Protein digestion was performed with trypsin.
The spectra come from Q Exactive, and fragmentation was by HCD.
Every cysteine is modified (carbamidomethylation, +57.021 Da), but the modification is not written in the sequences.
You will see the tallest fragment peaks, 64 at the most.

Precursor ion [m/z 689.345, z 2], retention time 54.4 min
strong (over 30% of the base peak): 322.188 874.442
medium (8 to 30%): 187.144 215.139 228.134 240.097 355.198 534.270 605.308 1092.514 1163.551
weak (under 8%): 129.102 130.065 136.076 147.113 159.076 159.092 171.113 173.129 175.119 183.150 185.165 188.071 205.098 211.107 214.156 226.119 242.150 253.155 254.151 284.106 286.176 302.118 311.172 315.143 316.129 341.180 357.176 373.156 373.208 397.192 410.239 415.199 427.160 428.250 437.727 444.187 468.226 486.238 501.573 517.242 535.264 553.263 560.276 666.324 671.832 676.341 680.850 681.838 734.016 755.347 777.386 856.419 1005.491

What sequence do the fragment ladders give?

A neutral mass of 1376.675 Da follows from the precursor at m/z 689.345 with charge 2+.

Series: y; read from: C-terminus; start: water plus a proton (19.018):
y1 175.119: +156.101 = R
y2 322.188: +147.069 = F
y4 534.270: +212.082 = tentatively D + P, order unknown
y5 605.308: +71.038 = A
y6 676.341: +71.033 = A
y7 777.386: +101.045 = T
y8 874.442: +97.056 = P
y9 1005.491: +131.049 = M
y10 1092.514: +87.023 = S
y11 1163.551: +71.037 = A
MH+ minus the last y ion: 214.13 = tentatively L/I + T, order unknown

b series, read from the N-terminus, beginning at a proton (1.007):
b2 215.139: +214.132 = tentatively L/I + T, order unknown
b3 286.176: +71.037 = A
b4 373.208: +87.032 = S

So far the sequence reads <gap 214.132>ASMPTAA<gap 212.082>FR, with masses in place of the unread parts.

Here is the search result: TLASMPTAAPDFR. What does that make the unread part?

- TL: calculated 214.132, observed 214.132
- PD: calculated 212.080, observed 212.082
Total: 1376.676 Da calculated, 1376.675 Da from the precursor.

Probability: 99%
Peak labels: [(159.076, "int AS"), (175.119, "y1"), (187.144, "a2"), (215.139, "b2"), (286.176, "b3"), (322.188, "y2"), (341.180, "int PTAA"), (355.198, "b4-H2O"), (373.208, "b4"), (437.727, "y8^2+"), (486.238, "b5-H2O"), (517.242, "y4-NH3"), (534.270, "y4"), (553.263, "int PTAAPD"), (605.308, "y5"), (676.341, "y6"), (777.386, "y7"), (874.442, "y8"), (1005.491, "y9"), (1092.514, "y10"), (1163.551, "y11")]